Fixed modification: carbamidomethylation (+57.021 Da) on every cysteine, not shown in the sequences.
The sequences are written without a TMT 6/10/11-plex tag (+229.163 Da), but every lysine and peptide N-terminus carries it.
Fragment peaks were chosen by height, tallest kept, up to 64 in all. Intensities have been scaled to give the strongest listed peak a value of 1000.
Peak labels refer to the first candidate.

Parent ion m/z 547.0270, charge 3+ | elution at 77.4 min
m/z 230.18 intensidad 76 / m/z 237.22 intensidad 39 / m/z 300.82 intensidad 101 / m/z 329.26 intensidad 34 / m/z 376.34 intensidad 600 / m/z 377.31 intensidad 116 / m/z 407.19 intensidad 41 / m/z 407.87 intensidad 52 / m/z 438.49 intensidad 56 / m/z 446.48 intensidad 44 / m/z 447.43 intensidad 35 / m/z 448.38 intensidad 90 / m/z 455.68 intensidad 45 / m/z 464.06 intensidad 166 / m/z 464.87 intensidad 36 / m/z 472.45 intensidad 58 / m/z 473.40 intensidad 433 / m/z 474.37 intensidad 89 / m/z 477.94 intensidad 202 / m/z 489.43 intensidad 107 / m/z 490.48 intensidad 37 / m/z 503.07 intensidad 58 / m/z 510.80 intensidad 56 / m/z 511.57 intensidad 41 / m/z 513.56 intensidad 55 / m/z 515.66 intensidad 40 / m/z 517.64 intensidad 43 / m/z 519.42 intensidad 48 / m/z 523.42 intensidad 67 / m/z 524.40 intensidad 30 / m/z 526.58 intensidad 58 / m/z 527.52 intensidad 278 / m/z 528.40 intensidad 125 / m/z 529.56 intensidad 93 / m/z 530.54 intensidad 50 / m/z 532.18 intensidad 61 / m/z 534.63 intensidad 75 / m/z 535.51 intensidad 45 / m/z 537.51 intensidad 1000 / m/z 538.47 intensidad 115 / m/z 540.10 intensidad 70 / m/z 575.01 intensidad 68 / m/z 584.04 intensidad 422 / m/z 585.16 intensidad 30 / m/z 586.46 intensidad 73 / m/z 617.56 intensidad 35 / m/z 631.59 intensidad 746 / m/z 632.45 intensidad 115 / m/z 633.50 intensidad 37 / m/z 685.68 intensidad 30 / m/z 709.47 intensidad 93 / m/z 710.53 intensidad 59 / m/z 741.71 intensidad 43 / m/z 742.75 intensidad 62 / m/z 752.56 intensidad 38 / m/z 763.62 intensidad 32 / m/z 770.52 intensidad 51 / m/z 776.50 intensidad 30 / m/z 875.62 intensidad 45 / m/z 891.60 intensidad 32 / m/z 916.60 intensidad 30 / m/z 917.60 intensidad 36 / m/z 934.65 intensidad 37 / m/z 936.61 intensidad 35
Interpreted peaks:
y1 +K: 376.34
y2 +P: 473.40
y3 +L: 586.46
y4 +V: 685.68
y6 2+ +LQ: 464.06
b3 2+ +RVD: 300.82
b6 2+ +ILQ: 477.94
b7 2+ +V: 527.52
b8 2+ +L: 584.04
y1 13C: 377.31
y2 13C: 474.37
Likeliest peptide: RVDILQVLPK (confidence 0.99)
Elemental formula: C70[13C]8H137N17[15N]2O18 | Theoretical neutral mass: 1638.0598 Da | Error: -0.4 ppm | Intensity explained: 36% | Cleavages seen: 6 of 9 | Cleavage: one end was not made by the enzyme | Order not fixed by the main ion series: R1-D3, L5-Q6

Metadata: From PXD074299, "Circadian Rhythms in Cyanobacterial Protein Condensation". The sample comes from Synechococcus elongatus PCC 7942 = FACHB-805. The sample: strain: PCC 7942; time: dusk; extract: insoluble pellet fraction. Proteolytic enzyme: trypsin. MS2 spectra: CID, acquired on Orbitrap Fusion Lumos. MS2 resolution: low (0.5 m/z tolerance).